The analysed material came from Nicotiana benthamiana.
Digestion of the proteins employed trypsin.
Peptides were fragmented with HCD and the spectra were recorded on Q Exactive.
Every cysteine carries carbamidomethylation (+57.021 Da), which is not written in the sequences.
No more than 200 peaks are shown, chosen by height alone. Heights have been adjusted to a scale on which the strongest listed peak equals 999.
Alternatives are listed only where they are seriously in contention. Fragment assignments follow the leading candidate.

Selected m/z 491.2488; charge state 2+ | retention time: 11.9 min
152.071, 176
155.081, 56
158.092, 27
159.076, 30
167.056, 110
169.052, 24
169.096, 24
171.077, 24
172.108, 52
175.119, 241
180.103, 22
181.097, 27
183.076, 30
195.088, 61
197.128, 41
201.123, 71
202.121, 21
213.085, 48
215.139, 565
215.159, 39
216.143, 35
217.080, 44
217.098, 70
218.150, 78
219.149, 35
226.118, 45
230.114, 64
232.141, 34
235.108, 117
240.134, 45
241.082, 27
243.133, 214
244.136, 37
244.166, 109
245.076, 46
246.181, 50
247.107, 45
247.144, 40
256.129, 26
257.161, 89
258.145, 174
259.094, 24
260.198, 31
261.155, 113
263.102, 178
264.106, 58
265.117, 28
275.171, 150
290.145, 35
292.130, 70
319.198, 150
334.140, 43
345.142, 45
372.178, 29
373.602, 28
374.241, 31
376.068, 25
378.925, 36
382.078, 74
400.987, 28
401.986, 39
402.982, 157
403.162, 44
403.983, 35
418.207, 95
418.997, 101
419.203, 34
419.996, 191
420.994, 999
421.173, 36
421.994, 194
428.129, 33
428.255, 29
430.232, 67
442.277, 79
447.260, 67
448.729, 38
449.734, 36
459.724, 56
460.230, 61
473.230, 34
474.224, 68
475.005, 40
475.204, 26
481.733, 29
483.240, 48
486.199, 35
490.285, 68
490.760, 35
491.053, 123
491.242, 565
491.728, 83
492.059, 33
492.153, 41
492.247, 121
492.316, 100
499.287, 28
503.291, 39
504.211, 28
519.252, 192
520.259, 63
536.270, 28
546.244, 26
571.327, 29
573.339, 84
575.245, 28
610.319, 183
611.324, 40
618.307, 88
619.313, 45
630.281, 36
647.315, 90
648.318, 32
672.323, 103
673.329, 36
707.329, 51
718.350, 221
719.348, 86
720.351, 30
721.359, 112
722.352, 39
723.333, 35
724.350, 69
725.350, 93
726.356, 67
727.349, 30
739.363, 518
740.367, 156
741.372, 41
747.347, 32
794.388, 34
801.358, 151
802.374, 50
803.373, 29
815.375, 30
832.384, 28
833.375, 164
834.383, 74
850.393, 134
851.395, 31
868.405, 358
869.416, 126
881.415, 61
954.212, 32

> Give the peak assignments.
218.150 -> y2 +AK, 319.198 -> y3 +T, 447.260 -> y4 +Q, 610.319 -> y5 +Y, 739.363 -> y6 +E, 868.405 -> y7 +E, 243.133 -> b2 +LE, 372.178 -> b3 +E, 201.123 -> y2-NH3, 430.232 -> y4-NH3, 721.359 -> y6-H2O, 850.393 -> y7-H2O, 215.139 -> a2, 403.162 -> internal EYQ-H2O, 421.173 -> internal EYQ, 216.143 -> a2 13C, 244.136 -> b2 13C, 611.324 -> y5 13C, 740.367 -> y6 13C, 741.372 -> y6 13C2, 851.395 -> y7-H2O 13C, 869.416 -> y7 13C

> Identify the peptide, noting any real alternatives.
LEEYQTAK
Confidence: 99%

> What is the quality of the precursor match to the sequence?
The theoretical m/z is 491.2480, which gives an error of +1.6 ppm.

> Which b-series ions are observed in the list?
b2 and b3.

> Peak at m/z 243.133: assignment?
The peak at m/z 243.133 is the ion b2, which here means the first 2 residues (LE), charge 1+.